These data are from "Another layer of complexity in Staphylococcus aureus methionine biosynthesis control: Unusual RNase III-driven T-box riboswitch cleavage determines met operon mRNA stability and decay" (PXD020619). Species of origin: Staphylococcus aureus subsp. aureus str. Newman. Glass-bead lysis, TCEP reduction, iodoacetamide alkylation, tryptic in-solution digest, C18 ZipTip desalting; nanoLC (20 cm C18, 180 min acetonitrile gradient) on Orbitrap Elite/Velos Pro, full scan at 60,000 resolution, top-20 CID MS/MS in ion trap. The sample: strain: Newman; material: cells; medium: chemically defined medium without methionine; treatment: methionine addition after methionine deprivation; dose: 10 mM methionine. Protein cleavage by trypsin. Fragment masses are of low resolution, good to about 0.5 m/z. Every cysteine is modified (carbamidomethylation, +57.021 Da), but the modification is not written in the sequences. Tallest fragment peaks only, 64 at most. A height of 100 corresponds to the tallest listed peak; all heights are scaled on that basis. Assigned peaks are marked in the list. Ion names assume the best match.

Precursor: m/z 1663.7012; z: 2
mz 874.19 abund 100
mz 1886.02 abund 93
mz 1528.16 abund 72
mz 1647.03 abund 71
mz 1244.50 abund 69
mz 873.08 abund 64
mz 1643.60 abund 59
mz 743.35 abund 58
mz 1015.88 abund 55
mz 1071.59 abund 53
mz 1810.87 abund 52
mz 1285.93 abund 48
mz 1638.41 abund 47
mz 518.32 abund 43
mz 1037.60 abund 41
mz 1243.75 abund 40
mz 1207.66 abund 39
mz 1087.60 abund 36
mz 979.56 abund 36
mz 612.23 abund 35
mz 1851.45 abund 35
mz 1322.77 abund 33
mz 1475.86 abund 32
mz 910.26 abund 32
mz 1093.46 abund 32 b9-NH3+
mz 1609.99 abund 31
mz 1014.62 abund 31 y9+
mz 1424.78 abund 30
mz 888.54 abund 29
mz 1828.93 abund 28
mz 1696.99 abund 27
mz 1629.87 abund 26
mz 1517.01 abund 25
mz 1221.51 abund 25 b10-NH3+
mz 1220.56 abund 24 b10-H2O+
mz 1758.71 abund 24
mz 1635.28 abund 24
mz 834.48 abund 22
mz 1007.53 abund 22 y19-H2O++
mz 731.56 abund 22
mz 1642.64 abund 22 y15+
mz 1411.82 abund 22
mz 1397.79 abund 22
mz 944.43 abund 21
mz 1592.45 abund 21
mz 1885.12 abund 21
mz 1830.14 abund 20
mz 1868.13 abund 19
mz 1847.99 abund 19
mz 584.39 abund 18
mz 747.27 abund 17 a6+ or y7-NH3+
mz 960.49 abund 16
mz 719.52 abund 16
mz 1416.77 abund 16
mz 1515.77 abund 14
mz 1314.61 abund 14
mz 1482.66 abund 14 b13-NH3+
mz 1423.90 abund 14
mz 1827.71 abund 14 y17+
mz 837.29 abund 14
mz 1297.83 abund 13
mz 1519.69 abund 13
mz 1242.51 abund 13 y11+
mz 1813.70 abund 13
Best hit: QQNEFQDYGQGFGGQQSGQNNSYNNSSNTK - about even, 60%
Precursor neutral mass: 3325.388 Da